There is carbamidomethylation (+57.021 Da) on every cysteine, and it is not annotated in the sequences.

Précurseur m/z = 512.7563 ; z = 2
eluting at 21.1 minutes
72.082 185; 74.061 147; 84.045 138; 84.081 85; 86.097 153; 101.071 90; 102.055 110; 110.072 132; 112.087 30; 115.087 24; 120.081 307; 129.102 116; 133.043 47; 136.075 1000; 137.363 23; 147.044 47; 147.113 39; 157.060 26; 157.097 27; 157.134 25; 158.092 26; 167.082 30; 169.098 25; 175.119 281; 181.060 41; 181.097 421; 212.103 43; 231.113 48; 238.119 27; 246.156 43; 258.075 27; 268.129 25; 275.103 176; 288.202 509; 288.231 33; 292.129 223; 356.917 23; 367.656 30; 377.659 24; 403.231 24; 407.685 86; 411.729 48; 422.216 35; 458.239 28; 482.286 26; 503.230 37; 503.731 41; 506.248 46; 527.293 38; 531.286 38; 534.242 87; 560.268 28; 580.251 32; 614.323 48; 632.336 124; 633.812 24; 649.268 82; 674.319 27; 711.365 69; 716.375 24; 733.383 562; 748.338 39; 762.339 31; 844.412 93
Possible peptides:
- YQTTQDLR | near certain
PTMs: none
Molecular formula: C43H69N13O16
Calculated mass: 1023.4985 Da
Precursor error: -0.5 ppm
Explained intensity: 57%
From protein: Uncharacterized protein (TGGT1_289540, A0A125YZN8)
Position in protein: 649-656
Organism: Toxoplasma gondii
Precursor neutral mass: 1023.498 Da
Fragment annotation: immonium T = 74.061, immonium Q-NH3 = 84.045, immonium L/I = 86.097, immonium Q = 101.071, immonium R-NH3 = 112.087, immonium Y = 136.075, y1-NH3 = 158.092, y1 = 175.119, b2-NH3 = 275.103, y2 = 288.202, b2 = 292.129, y3 = 403.231, y7-H2O++ = 422.216, y4 = 531.286, y5-H2O = 614.323, y5 = 632.336, y6 = 733.383, y7-NH3 = 844.412

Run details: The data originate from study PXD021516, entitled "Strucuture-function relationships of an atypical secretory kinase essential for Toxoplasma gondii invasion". Organism of origin: Toxoplasma gondii GT1. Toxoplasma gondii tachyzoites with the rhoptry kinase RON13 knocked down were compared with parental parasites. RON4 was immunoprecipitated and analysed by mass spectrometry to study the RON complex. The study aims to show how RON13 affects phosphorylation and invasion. The digest was prepared with trypsin. Spectrometer: Q Exactive Plus.